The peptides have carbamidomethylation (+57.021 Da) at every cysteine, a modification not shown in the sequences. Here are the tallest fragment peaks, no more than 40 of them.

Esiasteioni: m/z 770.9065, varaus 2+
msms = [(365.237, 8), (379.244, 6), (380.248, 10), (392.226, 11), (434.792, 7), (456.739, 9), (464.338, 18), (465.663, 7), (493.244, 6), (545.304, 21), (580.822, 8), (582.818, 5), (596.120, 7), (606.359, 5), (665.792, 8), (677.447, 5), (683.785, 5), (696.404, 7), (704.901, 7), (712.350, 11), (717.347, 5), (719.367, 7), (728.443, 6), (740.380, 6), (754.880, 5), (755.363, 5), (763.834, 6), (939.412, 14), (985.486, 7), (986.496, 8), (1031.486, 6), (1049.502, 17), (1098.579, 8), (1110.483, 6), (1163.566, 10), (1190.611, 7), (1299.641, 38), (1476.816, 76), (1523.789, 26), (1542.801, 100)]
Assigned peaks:
y4 545.304
y8 1049.502
y10 +HI 1299.641
b3 +KLH 379.244
y8-H2O 1031.486
y9-CH4SO 1098.579
Peptide: KLHILEM(ox)DQEIR
Reliability: 90%
Modified residues: oxidation on M7
Formula: C66H113N19O21S
Matched intensity: 18%
Observed mass: 1539.798 Da
Residues the ladder does not order: K1-L2, L5-D8, Q9-R12

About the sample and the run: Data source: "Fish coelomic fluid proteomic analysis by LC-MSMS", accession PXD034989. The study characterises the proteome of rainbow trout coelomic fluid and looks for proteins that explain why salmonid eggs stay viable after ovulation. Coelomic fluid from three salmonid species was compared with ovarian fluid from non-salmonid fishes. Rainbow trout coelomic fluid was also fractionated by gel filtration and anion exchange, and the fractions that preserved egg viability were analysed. Peptides were generated by digestion with trypsin. The instrument was timsTOF Pro.